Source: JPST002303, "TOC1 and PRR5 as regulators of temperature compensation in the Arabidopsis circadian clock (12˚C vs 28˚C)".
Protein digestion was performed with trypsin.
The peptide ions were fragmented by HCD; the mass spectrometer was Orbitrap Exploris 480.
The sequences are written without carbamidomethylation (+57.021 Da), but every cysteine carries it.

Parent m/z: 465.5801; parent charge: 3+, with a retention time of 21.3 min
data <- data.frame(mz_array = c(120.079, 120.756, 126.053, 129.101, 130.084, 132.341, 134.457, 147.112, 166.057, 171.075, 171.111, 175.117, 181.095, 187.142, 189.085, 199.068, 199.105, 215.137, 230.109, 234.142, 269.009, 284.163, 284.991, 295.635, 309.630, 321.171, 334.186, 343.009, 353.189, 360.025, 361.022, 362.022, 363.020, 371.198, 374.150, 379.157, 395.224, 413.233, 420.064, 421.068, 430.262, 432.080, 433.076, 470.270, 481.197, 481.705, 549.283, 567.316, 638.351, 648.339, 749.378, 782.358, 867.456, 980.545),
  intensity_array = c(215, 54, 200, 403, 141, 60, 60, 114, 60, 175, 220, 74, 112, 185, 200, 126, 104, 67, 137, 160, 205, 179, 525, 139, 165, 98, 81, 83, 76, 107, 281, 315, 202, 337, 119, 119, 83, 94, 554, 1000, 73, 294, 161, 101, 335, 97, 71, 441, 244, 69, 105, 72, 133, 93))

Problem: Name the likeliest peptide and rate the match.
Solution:
* ESPTITQAPVHSK (prob. 99%)

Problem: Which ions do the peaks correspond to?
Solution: 567.316 is y5; 129.101 is y1-H2O; 371.198 is y3; 638.351 is y6; 189.085 is a2; 284.163 is y5 2+; 234.142 is y2; 130.084 is y1-NH3; 867.456 is y8; 199.068 is b2-H2O; 147.112 is y1; 749.378 is y7-NH3; 470.270 is y4; 413.233 is internal PTIT; 980.545 is y9; 334.186 is internal PVH; 353.189 is y3-H2O

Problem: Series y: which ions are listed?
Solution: y1, y2, y3, y4, y5, y6, y8 and y9.

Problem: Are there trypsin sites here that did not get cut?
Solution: There are none.

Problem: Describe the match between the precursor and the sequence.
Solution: Calculated m/z: 465.5807; error: -1.2 ppm.